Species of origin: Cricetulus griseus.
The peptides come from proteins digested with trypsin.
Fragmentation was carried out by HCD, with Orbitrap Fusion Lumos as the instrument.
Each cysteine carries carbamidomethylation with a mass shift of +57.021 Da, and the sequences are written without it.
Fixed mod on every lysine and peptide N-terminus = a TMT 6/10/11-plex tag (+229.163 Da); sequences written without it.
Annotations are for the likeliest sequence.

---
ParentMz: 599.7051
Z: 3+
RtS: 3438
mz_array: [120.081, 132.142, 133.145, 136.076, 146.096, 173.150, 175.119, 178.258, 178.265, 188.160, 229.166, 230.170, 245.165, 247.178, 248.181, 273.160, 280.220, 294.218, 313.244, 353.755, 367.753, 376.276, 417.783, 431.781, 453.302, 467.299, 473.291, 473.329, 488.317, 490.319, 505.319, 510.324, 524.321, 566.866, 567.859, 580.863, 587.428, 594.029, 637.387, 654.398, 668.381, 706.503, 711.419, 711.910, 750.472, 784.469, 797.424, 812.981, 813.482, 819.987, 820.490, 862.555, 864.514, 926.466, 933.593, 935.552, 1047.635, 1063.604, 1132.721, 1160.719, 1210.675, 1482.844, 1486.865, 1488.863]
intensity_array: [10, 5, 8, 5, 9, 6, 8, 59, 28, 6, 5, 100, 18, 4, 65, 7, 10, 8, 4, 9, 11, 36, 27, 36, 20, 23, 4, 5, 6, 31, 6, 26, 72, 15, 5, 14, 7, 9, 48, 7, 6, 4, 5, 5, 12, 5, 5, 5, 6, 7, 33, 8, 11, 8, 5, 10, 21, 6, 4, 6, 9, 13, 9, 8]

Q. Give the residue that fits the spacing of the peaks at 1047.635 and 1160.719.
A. The spacing comes out at 113.084. That corresponds to leucine or isoleucine (L/I), residue mass 113.084.

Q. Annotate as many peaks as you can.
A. y1 at 376.276 | y2 at 490.319 | y3 at 637.387 | y4 at 750.472 | y5 at 864.514 | y6 at 935.552 | y7 at 1063.604 | y8 at 1210.675 | b1 at 587.428 | b1 2+ at 294.218 | b2 2+ at 367.753 | b3 at 862.555 | b3 2+ at 431.781 | b4 at 933.593 | b4 2+ at 467.299 | b5 at 1047.635 | b5 2+ at 524.321 | b6 at 1160.719 | b6 2+ at 580.863 | b7 2+ at 654.398 | b8 2+ at 711.419 | y2-NH3 at 473.291 | a2 at 706.503 | a6 at 1132.721 | prec-NH3 3+ at 594.029 | imm F at 120.081 | intact tag at 230.170

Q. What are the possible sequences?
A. KFQANIFNK
Probability correct: 0.99

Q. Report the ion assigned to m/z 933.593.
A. m/z 933.593 is assigned as b4, that is, the first 4 residues (KFQA), charge 1+.